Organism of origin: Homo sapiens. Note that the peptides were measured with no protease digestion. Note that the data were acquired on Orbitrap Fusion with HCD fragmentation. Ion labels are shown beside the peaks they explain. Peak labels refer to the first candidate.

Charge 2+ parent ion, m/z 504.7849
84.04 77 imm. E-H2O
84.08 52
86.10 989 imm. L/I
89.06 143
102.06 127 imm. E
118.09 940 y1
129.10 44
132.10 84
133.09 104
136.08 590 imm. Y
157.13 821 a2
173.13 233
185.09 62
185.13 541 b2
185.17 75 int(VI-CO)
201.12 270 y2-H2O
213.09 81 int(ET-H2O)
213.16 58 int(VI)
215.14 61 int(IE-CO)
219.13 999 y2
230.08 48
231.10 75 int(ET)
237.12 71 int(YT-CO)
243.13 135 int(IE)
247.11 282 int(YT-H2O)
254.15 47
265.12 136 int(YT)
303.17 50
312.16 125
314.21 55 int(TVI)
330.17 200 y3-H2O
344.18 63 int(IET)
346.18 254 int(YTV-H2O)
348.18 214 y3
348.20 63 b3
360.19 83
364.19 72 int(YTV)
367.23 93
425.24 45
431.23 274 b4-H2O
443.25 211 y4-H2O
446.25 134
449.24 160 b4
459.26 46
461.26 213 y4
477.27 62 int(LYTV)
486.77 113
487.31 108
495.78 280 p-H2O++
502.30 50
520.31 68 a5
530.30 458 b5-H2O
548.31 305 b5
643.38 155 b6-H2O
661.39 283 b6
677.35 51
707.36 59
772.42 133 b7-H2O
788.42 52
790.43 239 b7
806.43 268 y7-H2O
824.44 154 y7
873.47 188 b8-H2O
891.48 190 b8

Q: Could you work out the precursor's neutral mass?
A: M = (m/z − 1.00728) × 2 = 1007.555 Da.

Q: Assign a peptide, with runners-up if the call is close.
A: ALYTVIETV, 99%

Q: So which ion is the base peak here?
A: The peak at m/z 219.13 belongs to y2, i.e. the last 2 residues (TV), charge 1+.